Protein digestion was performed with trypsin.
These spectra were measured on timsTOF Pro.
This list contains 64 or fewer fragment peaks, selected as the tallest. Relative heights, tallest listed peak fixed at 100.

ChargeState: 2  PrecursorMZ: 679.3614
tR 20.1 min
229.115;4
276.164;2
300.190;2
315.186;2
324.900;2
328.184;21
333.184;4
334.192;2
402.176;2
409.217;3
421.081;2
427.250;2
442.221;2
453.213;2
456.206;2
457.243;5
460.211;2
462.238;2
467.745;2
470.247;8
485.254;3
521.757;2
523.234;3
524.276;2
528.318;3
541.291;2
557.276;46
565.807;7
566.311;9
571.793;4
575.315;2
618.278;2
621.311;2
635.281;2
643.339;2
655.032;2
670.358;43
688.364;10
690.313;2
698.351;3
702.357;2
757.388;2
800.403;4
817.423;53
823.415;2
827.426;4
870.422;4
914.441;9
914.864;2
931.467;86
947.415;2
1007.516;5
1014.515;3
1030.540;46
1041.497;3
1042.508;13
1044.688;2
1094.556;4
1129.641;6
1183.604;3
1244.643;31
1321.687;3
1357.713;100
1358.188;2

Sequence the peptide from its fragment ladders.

The precursor ion (m/z 679.3614, charge 2+) has a neutral mass of 1356.708 Da.

y-ion series, C-terminus onward, starting at 19.018 (water plus a proton):
y2 276.164: +257.146 = a mass that would fit E + K, or R + T
y3 333.184: +57.020 = G
y4 470.247: +137.063 = H
y5 557.276: +87.029 = S
y6 670.358: +113.082 = L/I
y7 817.423: +147.065 = F
y8 931.467: +114.044 = N
y9 1030.540: +99.073 = V
y11 1244.643: +214.103 = a mass that would fit D + V
Taking the last y ion from MH+ leaves 113.07 = L/I

The b ladder begins at 1.007 (a proton) and is read from the N-terminus:
b2 229.115: +228.108 = a mass that would fit D + L/I, or E + V, or M + P
b3 328.184: +99.069 = V
b4 427.250: +99.066 = V
b5 541.291: +114.041 = N
b6 688.364: +147.073 = F
b ion 1183.604: +495.240 = a gap (residues unknown)
The gap from the last b ion to the whole peptide (MH+, less water) is 156.10, which corresponds to R

Across the two ladders, b 229.115 to the complement of y 1244.643: 115.04 = D
Across the two ladders, b 1183.604 to the complement of y 276.164: 101.05 = T

Match: LDVVNFISHGTR, calculated mass 1356.715 Da. Note that the steps do not separate L from I.

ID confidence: confident, 99%
Peak assignments: y2 = 276.164, y3 = 333.184, y4 = 470.247, y5 = 557.276, y6 = 670.358, y7 = 817.423, y7++ = 409.217, y8 = 931.467, y9 = 1030.540, y11 = 1244.643, b2 = 229.115, b3 = 328.184, b4 = 427.250, b5 = 541.291, b6 = 688.364, b11 = 1183.604, y4-NH3 = 453.213, y7-NH3 = 800.403, y8-NH3 = 914.441, b5-NH3 = 524.276, b9-H2O = 1007.516, a3 = 300.190, p = 1357.713